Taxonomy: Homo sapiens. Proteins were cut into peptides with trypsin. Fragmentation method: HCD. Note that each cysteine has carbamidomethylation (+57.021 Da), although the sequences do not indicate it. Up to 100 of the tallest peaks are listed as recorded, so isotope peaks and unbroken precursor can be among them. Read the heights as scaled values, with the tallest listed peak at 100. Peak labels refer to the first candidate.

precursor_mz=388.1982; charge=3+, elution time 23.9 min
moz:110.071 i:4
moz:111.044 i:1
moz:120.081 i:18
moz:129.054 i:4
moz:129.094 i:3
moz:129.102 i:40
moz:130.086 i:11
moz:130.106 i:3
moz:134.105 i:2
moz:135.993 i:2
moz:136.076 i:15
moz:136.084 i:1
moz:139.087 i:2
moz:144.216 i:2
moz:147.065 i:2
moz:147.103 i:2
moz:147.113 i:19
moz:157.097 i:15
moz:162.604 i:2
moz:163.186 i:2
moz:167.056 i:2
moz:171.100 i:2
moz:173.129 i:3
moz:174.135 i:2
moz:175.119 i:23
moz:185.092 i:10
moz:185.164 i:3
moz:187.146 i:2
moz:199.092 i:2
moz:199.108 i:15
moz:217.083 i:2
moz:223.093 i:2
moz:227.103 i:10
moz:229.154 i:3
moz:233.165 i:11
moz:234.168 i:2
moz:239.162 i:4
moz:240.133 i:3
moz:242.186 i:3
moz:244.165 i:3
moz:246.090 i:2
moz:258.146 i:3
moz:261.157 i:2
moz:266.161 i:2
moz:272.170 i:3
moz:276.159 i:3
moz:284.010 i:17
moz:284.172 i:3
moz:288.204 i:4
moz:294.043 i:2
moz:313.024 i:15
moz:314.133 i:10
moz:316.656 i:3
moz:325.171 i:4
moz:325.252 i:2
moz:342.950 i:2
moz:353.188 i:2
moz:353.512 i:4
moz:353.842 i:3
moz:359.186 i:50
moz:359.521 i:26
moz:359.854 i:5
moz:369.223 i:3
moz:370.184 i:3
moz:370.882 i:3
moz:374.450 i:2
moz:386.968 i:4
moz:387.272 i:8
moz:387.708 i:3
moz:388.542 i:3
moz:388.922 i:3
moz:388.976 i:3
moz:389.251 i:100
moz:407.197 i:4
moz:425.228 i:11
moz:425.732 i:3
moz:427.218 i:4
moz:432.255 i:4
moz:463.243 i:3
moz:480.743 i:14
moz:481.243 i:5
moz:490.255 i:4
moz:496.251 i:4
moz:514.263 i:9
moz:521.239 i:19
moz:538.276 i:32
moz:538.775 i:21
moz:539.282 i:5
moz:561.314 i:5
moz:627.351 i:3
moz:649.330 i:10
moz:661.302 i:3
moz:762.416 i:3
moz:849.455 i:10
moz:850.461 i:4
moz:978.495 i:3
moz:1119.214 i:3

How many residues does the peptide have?
Length: 10 residues.

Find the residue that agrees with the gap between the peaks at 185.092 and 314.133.
The residue matching the gap of 129.041 is glutamate (E), residue mass 129.043.

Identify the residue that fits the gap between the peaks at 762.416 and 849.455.
Observed 87.039, residue mass 87.032, matched to serine (S).

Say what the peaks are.
y1-18	129.102
y1-17	130.086
y1-18+i	130.106
y1	147.113
a2	157.097
b2	185.092
y2-18	258.146
y2	276.159
b3	314.133
y5-17^2	316.656
y5^2	325.171
y9^3	359.186
y9^3+i	359.521
y9^3+2i	359.854
b7-17^2	370.184
y3	407.197
y7^2	425.228
y7^2+i	425.732
PESL internal	427.218
y8-18^2	480.743
y8-18^2+i	481.243
y4	521.239
y9^2	538.276
y9^2+i	538.775
y9^2+2i	539.282
y5	649.330
y6	762.416
y7	849.455
y7+i	850.461
y8	978.495

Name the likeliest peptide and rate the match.
SPESLKNMEK
Confidence: 99%